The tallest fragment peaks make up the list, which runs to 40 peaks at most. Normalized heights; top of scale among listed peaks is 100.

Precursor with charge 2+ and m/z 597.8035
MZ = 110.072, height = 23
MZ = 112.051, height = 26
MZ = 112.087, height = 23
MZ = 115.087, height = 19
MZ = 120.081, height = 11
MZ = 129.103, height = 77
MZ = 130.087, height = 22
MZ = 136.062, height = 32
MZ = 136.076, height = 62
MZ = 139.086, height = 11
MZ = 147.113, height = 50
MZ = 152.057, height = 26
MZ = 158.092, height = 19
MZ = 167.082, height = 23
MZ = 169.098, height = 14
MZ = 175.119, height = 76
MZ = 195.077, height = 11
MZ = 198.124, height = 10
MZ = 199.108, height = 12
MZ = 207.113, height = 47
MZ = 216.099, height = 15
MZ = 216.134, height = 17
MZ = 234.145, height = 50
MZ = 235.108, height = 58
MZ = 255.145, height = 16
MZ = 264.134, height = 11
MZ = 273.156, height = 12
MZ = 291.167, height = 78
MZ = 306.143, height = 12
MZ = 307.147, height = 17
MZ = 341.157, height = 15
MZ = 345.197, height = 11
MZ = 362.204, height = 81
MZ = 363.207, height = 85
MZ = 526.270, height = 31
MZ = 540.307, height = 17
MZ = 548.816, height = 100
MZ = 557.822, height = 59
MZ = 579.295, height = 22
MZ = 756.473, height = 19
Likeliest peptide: RS(ph)DAGQLVLR (0.90)
Calculated mass: 1193.5918 Da
Explained intensity: 24%
Cleavages seen: 2 of 9
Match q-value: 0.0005
Species: Neurospora crassa
Neutral mass: 1193.592 Da
Peak identities:
548.816	precursor-H3PO4(2+)
175.119	y1
235.108	b5-H3PO4(2+)
112.087	R-NH3 immonium
756.473	y7
158.092	y1-NH3
341.157	b3-H3PO4

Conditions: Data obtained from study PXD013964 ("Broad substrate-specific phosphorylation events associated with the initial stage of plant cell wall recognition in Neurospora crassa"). Sampled organism(s): Neurospora crassa. Sample details: strain: FGSC 2489; genotype: wild type; medium: Vogel's salts, pre-grown on 2% sucrose; treatment: D-glucose; dose: 2 mM; time: 2 minute; extract: IMAC phosphopeptide enrichment. Protease: trypsin. Note that the instrument was Q Exactive.